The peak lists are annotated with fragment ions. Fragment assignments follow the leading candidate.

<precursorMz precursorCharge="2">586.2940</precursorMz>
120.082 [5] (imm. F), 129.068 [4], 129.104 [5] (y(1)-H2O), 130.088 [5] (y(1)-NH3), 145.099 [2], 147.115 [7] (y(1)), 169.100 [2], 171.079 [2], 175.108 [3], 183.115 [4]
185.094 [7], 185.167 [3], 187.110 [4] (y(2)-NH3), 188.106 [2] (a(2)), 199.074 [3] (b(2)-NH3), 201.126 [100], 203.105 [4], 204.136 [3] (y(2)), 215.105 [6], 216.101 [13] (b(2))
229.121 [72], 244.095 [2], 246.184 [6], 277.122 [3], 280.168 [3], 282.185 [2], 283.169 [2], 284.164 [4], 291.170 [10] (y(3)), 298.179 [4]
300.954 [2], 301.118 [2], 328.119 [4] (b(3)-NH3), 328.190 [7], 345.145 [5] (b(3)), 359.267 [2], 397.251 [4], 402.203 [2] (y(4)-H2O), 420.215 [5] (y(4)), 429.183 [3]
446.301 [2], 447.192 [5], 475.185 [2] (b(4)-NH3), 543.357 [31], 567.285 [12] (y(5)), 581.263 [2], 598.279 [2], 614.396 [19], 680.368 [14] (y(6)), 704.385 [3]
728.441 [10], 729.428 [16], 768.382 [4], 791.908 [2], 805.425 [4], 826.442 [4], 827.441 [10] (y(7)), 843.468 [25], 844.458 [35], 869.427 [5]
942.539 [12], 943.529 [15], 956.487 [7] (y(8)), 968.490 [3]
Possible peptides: {"TNEFLFESGK": "99%"}
Modified residues: none; Formula: C53H78N12O18; Monoisotopic mass: 1170.5557 Da; Error: +15.1 ppm; Bonds covered: 8 of 9; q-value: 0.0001
Likely also present: DLVDNAPSIVK (2+), giving b(2) 229.12, y(2) 246.18, b(3) 328.19, y(3) 359.27, y(4) 446.30, y(5) 543.36, y(6) 614.40, y(7) 728.44, y(8) 843.47, y(9) 942.54

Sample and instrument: Experimental condition: material: bacterial cells; medium: meat simulation medium; time: exponential growth phase. Peptides were produced with trypsin as the protease. Fragmentation: HCD; instrument: Q Exactive HF-X.